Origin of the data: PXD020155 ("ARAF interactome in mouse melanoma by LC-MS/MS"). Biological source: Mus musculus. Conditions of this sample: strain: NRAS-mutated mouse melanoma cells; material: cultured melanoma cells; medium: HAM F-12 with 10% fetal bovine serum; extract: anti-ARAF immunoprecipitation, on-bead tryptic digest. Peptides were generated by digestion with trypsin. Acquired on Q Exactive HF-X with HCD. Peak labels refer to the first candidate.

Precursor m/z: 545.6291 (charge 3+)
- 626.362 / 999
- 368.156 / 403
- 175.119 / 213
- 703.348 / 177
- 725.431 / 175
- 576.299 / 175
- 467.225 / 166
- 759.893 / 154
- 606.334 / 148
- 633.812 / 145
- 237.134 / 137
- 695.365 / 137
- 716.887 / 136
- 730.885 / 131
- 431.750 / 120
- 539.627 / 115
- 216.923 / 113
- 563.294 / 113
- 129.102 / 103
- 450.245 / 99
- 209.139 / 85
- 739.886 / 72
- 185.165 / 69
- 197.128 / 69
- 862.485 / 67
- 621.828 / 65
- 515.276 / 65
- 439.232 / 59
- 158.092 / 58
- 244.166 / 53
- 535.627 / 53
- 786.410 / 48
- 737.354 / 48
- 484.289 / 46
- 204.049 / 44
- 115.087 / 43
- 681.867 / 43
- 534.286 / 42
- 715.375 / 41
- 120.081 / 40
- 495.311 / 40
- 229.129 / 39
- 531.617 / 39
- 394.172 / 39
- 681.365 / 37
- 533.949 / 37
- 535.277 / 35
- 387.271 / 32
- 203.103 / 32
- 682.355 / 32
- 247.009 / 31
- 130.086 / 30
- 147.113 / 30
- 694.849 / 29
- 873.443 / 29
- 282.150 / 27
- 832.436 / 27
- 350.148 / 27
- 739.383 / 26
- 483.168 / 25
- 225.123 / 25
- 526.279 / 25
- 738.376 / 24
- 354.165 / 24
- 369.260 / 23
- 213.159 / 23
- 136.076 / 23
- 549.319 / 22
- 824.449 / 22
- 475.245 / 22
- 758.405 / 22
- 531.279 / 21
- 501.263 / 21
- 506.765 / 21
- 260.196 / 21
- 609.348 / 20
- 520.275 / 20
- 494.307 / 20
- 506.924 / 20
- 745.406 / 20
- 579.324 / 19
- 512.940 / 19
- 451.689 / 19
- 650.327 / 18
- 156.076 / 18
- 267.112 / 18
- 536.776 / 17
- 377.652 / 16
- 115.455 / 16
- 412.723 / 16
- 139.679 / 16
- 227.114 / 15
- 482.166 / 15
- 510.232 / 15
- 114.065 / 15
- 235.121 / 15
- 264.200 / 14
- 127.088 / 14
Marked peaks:
  175.119 y1 +R
  450.245 y4 +GFA
  549.319 y5 +V
  606.334 y6 +G
  576.299 y12^2
  633.812 y13^2 +D
  213.159 b2 +VL
  369.260 b3 +R
  484.289 b4 +D
  715.375 b7 +SSG
  786.410 b8 +A
  873.443 b9 +S
  515.276 b10^2 +R
  621.828 b13^2 +GVG
  695.365 b14^2 +F
  730.885 b15^2 +A
  158.092 y1-NH3
  229.129 y2-NH3
  745.406 y7-NH3
  832.436 y8-NH3
  703.348 y14-NH3^2
  759.893 y15-NH3^2
  506.765 b10-NH3^2
  535.277 b11-NH3^2
  185.165 a2
  539.627 precursor-H2O^3
  120.081 Imm-F
Shortlist:
1) VLRDSSGASRGVGFAR (confidence 99%)
Calculated monoisotopic mass: 1633.8649 Da
Explained intensity: 34%
Cleavages seen: 12 of 15
Source protein: RNA-binding motif, single-stranded-interacting protein 1 (Rbms1, Q91W59)
Protein positions: 172-187
Species: Mus musculus
Precursor neutral mass: 1633.865 Da
Residues the ladder does not order: V1-L2, S5-G7